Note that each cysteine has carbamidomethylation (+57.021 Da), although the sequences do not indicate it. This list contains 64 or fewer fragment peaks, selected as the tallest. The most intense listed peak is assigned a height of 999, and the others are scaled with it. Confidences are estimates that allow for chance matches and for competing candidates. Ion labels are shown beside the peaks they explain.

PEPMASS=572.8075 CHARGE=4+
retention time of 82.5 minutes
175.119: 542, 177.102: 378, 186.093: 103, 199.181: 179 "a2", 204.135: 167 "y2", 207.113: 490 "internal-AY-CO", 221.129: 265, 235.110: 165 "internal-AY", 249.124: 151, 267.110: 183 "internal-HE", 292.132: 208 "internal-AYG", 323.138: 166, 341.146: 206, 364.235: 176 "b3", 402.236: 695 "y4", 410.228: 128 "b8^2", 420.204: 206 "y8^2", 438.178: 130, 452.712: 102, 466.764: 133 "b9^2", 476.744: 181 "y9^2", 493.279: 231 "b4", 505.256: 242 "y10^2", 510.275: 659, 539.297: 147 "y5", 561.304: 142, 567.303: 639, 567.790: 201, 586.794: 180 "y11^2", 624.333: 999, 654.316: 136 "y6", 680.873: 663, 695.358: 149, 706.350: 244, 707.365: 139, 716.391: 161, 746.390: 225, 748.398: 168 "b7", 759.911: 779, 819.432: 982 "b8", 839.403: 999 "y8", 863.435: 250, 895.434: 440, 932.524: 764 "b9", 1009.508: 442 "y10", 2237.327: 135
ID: LIHEPSAALLAYGIGQDHPTGK - 0.99
Modified residues: none
Elemental formula: C103H162N28O31
Monoisotopic mass: 2287.1961 Da
Mass error: +2.1 ppm
Cleavages seen: 13 of 21
Protein's organism: Mus musculus

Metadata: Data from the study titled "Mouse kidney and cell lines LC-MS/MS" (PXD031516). Derived from Mus musculus. Experimental condition: genotype: wild type. Enzymatic digestion was performed using trypsin. Fragmentation | HCD.